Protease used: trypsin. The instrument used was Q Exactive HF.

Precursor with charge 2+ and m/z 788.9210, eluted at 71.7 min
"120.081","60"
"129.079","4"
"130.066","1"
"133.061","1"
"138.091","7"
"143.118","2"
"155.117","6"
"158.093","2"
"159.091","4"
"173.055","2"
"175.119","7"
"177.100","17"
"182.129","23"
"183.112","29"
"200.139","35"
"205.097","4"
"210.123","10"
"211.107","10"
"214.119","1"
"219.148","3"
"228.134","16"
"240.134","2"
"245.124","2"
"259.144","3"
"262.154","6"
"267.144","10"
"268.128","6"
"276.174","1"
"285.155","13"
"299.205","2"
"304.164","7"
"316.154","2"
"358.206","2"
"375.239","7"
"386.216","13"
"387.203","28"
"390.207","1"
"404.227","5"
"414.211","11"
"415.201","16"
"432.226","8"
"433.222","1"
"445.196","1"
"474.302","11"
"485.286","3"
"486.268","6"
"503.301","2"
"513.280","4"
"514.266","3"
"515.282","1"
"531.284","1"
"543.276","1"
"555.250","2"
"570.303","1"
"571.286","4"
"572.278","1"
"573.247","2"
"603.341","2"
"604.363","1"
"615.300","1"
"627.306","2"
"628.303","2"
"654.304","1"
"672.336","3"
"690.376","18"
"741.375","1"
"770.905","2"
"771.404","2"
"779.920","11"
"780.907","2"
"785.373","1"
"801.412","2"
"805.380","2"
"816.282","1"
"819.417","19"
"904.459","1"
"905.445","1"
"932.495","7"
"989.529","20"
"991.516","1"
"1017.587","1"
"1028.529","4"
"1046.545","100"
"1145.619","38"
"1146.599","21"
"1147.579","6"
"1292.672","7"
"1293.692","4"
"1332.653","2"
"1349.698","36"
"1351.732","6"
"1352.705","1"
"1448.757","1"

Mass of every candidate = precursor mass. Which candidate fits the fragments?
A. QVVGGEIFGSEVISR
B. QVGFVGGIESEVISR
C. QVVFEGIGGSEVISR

Choose B, QVGFVGGIESEVISR.

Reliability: 0.99
Ion assignments:
y1: 175.119
y2: 262.154
y3: 375.239
y4: 474.302
y5: 603.341
y6: 690.376
y7: 819.417
y8: 932.495
y9: 989.529
y10: 1046.545
y11: 1145.619
y12: 1292.672
y13: 1349.698
y14: 1448.757
b2: 228.134
b3: 285.155
b4: 432.226
b5: 531.284
y1-NH3: 158.093
y2-NH3: 245.124
y3-NH3: 358.206
y7-H2O: 801.412
y9-H2O(2+): 486.268
y10-H2O: 1028.529
b2-H2O: 210.123
b2-NH3: 211.107
b3-H2O: 267.144
b3-NH3: 268.128
b4-H2O: 414.211
b4-NH3: 415.201
b5-H2O: 513.280
b5-NH3: 514.266
b6-H2O: 570.303
b6-NH3: 571.286
b7-NH3: 628.303
a2: 200.139
a4: 404.227
precursor-H2O(2+): 779.920
internal GF-CO: 177.100
internal GF: 205.097
internal VGG: 214.119
internal VGF: 304.164
immonium F: 120.081